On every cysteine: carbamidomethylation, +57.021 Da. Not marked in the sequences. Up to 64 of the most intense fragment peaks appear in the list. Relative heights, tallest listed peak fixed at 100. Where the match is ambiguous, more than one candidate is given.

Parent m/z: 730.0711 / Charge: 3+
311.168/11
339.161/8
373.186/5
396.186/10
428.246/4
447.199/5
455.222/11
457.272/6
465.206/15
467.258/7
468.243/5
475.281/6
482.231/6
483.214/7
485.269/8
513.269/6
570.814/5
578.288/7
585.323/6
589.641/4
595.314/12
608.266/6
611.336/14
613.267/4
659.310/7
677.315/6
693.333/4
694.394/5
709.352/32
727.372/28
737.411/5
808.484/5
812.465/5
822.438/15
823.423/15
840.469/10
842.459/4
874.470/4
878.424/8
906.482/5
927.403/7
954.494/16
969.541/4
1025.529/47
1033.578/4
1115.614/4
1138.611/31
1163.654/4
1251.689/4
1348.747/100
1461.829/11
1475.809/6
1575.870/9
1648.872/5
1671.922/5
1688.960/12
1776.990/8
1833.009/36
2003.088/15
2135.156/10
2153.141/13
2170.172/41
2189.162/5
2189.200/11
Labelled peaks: 475.281 y4, 954.494 y8, 1025.529 y9 +A, 513.269 y9++, 1138.611 y10 +L, 1251.689 y11 +L, 1348.747 y12 +P, 1461.829 y13 +I, 1575.870 y14 +N, 1688.960 y15 +I, 1833.009 y17 +GS, 727.372 b8, 457.272 y4-H2O, 1671.922 y15-NH3, 339.161 b4-NH3, 396.186 b5-NH3, 482.231 b6-H2O, 483.214 b6-NH3, 595.314 b7-H2O, 709.352 b8-H2O, 822.438 b9-H2O, 823.423 b9-NH3, 428.246 int(SINI)
Peptide candidates:
1. QGGLGSINIPLLADLNHQISK, 99%
Formula: C96H162N28O30
Precursor error: -4.4 ppm
Explained intensity: 58%
Backbone bonds with an ion: 10 of 20
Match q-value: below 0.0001
From protein: Peroxiredoxin-4 (PRDX4, Q9BGI2)
Location: 169-189

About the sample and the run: The material is from Bos taurus. The peptides result from digestion with trypsin. Acquisition was done on timsTOF Pro.